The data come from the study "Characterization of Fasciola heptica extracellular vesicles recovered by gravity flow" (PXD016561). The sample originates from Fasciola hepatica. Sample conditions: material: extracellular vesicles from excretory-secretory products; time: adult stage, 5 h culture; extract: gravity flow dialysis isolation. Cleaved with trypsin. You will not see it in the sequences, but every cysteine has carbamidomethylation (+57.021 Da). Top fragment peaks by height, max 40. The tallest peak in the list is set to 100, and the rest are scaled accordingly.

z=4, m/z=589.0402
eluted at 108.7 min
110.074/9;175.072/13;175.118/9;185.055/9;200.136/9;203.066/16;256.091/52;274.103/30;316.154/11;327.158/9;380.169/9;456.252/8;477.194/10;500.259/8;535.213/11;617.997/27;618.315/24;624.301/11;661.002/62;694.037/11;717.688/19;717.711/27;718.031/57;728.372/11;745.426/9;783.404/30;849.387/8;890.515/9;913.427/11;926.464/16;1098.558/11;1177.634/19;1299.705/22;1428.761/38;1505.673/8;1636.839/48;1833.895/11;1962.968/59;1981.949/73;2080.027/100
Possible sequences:
1) DSAVESQAHEAIEQIDREVAR - high
Mods: none; Monoisotopic mass: 2352.1306 Da; Precursor error: +0.5 ppm; Bonds covered: 9 of 20; Taxon: Fasciola hepatica; Stretches of unproven order: D1-S2, S6-Q7, A11-A20
Fragment ions:
- a2, 175.072
- y1, 175.118
- b2-18, 185.055
- b2, 203.066
- b3-18, 256.091
- b3, 274.103
- y4-18, 456.252
- y17^3, 661.002
- y19^3, 717.688
- y6-17, 728.372
- y13^2, 783.404
- y16^2, 926.464
- y9-17, 1098.558
- y11, 1299.705
- y12, 1428.761
- y14, 1636.839
- y16-18, 1833.895
- y17-18, 1962.968
- y18, 2080.027